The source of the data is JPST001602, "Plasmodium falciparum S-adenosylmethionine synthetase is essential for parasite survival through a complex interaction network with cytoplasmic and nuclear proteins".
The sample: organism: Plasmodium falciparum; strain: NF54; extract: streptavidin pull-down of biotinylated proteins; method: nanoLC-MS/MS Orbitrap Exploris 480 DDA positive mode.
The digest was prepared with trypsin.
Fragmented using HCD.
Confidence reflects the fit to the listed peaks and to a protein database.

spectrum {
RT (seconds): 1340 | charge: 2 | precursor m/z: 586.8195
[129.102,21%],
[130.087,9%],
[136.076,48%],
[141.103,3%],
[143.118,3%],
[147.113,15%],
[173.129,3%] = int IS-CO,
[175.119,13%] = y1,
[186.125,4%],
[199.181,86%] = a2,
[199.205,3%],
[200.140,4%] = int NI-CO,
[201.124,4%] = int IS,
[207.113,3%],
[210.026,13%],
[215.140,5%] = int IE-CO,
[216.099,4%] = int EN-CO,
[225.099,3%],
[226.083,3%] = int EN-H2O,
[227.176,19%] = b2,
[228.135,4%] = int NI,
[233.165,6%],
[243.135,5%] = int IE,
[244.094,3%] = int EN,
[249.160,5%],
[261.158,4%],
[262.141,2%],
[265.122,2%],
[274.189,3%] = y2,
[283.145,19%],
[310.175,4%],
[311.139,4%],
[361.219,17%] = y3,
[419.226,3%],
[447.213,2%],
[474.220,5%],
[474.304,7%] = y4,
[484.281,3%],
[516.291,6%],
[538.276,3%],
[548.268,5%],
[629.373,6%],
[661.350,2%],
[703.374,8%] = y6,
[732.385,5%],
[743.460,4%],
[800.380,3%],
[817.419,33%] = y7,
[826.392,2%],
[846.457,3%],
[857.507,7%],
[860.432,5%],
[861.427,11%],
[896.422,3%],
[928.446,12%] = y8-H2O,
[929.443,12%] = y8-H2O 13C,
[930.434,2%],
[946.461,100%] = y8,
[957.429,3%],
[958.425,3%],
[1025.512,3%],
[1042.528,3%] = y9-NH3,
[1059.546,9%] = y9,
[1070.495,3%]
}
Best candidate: LIENDNISVR, 0.99
Calculated monoisotopic mass: 1171.6197 Da
Mass error: +4.0 ppm
Matched intensity: 58%
Cleavages seen: 8 of 9